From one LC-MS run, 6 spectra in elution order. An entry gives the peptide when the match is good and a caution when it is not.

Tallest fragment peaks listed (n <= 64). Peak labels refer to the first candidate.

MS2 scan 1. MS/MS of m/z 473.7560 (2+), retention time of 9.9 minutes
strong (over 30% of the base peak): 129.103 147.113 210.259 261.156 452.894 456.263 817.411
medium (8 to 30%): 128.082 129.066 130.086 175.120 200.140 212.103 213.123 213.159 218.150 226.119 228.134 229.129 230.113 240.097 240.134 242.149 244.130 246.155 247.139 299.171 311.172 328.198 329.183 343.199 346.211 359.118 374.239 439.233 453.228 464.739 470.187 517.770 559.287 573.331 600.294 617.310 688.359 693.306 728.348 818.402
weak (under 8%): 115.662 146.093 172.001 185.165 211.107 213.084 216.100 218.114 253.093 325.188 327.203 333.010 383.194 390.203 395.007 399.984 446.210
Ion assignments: 147.113 y1 | 218.150 y2 | 346.211 y3 | 573.331 y5 | 688.359 y6 | 817.411 y7 | 600.294 b5 | 728.348 b6 | 129.103 y1-H2O | 130.086 y1-NH3 | 200.140 y2-H2O | 328.198 y3-H2O | 329.183 y3-NH3 | 240.134 b2-H2O | 470.187 b4-NH3 | 464.739 parent-NH3++ | 359.118 internal-EDN
Best hit: KEDNIQAK picked at isotope +1, probability 99%
Intensity explained: 38%

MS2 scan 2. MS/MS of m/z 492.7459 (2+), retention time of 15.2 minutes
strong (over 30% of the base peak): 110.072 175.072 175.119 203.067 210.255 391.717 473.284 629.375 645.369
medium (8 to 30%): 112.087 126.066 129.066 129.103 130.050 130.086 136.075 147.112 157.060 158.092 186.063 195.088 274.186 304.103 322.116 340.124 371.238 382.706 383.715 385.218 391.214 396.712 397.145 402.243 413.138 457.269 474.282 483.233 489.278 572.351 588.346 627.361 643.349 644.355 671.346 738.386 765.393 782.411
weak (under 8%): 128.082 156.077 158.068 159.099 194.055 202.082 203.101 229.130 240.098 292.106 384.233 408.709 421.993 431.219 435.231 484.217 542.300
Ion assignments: no ion series assigned
Best hit: no confident match

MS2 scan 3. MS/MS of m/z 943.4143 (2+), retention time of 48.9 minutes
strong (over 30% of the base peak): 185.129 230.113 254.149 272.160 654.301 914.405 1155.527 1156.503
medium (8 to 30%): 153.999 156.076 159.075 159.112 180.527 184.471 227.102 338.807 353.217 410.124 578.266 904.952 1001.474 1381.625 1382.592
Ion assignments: 156.076 y1 | 654.301 y5 | 914.405 y7 | 1155.527 y10 | 578.266 y10++ | 1381.625 y12 | 159.075 b2 | 230.113 b3 | 227.102 internal-PE
Best hit: SAAMSGPEPGSPYPNTWH, probability 90%
Intensity explained: 47%
Peptide ends: one end was not made by the enzyme

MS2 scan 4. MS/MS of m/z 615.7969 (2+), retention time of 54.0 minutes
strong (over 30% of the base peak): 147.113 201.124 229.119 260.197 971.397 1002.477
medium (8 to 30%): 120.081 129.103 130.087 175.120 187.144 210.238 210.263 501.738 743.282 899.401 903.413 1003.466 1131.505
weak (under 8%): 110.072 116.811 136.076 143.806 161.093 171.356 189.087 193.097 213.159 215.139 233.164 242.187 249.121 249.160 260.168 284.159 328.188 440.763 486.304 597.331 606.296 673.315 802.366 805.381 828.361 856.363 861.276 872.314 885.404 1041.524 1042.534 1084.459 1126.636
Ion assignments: 147.113 y1 | 260.197 y2 | 673.315 y5 | 802.366 y6 | 903.413 y7 | 1002.477 y8 | 501.738 y8++ | 1131.505 y9 | 229.119 b2 | 328.188 b3 | 856.363 b7 | 971.397 b8 | 1084.459 b9 | 129.103 y1-H2O | 130.087 y1-NH3 | 242.187 y2-H2O | 885.404 y7-H2O | 201.124 a2 | 120.081 imm(F)
Best hit: VEVTEFEDIK + a sodium ion in place of a proton (+21.982 Da) (site open), probability 90%

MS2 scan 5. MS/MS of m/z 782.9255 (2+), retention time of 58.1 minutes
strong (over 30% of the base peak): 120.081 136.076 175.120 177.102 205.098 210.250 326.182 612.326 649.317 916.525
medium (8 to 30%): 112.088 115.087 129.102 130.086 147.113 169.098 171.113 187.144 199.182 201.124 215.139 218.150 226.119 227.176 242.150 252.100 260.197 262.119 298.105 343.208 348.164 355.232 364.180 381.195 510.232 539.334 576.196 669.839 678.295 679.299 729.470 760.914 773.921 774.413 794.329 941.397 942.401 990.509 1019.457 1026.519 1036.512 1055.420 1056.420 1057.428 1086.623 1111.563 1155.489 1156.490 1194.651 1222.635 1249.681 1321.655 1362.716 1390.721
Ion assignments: no ion series assigned
Best hit: unidentified

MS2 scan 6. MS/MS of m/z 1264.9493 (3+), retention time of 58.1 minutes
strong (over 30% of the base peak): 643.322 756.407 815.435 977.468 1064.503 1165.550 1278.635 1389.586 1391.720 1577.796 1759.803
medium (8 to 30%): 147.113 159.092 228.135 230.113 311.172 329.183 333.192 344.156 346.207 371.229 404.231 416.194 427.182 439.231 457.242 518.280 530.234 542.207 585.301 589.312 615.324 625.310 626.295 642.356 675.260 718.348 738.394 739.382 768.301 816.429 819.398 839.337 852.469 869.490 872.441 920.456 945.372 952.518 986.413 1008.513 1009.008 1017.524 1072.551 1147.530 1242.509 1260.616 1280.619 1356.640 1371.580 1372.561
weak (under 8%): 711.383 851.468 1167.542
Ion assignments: 147.113 y1 | 333.192 y2 | 404.231 y3 | 518.280 y4 | 589.312 y5 | 718.348 y6 | 819.398 y7 | 920.456 y8 | 977.468 y9 | 1064.503 y10 | 1165.550 y11 | 1278.635 y12 | 1391.720 y13 | 1577.796 y14 | 1017.524 y18++ | 1759.803 b17 | 1147.530 y11-H2O | 1260.616 y12-H2O | 1008.513 y18-H2O++ | 1009.008 y18-NH3++ | 228.135 internal-IN | 230.113 internal-TQ | 311.172 internal-INT-H2O | 329.183 internal-INT | 344.156 internal-NTQ | 416.194 internal-TQW | 457.242 internal-INTQ | 530.234 internal-NTQW | 159.092 imm(W)
Best hit: HSATTWSGQYVGGAEARINTQWLLTSGTTEANAWK, probability 90%
Intensity explained: 58%
Peptide ends: one end was not made by the enzyme

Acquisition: The sample material stems from Homo sapiens. Proteins were subjected to digestion with trypsin. Instrument: LTQ Orbitrap (fragmentation by HCD).